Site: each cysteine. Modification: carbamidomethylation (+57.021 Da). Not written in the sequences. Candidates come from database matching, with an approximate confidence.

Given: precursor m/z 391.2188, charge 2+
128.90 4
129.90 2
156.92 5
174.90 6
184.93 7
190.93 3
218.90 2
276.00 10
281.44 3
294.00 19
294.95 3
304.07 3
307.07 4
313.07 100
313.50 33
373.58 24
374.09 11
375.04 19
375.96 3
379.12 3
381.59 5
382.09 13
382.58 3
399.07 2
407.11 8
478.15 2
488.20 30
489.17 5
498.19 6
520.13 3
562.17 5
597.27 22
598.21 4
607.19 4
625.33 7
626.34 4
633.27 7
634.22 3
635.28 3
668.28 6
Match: GVHIAER
How sure: very high, 98%
Close rivals: none in contention
Elemental formula: C33H56N12O10 | Precursor error: -1.5 ppm | Share of listed intensity explained: 58% | Bond coverage: 5 of 6 | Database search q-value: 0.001
Ion assignments:
m/z 174.90: y1 +R
m/z 304.07: y2 +E
m/z 375.04: y3 +A
m/z 488.20: y4 +I
m/z 625.33: y5 +H
m/z 313.07: y5^2+
m/z 294.00: b3 +GVH
m/z 407.11: b4 +I
m/z 478.15: b5 +A
m/z 276.00: b3-H2O
m/z 128.90: a2
m/z 379.12: a4
m/z 382.09: prec-H2O^2+
m/z 375.96: y3 M+1
m/z 489.17: y4 M+1
m/z 626.34: y5 M+1

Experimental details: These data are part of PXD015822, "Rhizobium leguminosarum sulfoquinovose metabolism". The sample derives from Rhizobium cf. leguminosarum. Sample details: material: whole cell lysate; treatment: sulfoquinovose. The peptides result from digestion with trypsin. The instrument in this experiment was LTQ Orbitrap Elite; ions were fragmented by CID. Fragment masses are of low resolution, good to about 0.5 m/z.